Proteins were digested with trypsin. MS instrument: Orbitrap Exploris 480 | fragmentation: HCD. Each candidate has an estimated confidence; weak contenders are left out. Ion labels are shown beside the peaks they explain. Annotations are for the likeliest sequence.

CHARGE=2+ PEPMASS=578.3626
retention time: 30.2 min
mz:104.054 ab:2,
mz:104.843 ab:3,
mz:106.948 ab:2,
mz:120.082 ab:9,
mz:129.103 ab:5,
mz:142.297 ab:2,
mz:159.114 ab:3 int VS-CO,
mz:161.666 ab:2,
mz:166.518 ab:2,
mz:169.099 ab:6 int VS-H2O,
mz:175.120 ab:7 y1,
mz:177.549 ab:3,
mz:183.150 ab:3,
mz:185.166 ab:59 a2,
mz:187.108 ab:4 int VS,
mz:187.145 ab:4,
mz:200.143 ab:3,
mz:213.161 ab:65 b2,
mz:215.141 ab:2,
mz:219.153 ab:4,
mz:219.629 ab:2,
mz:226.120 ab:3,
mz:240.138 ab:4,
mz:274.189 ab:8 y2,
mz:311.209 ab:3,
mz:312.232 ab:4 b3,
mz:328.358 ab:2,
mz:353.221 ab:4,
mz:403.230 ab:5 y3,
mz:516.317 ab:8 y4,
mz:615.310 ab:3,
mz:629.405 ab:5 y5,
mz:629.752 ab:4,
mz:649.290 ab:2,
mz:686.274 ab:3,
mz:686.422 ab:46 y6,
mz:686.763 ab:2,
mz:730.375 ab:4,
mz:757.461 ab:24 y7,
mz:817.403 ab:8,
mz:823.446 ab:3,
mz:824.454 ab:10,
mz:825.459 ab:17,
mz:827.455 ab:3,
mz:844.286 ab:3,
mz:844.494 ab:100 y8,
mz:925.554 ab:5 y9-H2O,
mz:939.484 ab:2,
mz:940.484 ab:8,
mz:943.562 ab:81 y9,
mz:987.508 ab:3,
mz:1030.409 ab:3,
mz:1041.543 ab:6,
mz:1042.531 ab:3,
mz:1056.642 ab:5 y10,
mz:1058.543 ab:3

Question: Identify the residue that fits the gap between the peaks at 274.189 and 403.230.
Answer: Subtraction gives 129.041, which matches the residue mass of glutamate (E) (129.043).

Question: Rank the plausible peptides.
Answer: VLVSAGLLEVR
Assignment confidence: very high, 99%

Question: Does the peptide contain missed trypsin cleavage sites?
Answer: No.

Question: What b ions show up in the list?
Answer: b2 and b3.

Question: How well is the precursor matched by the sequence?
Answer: m/z calculated: 578.3584. Resulting error: +7.2 ppm.

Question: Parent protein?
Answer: FadR family transcriptional regulator (C3Y92_07895, A0A4P6HJV7, Solidesulfovibrio carbinolicus), residues 59 to 69.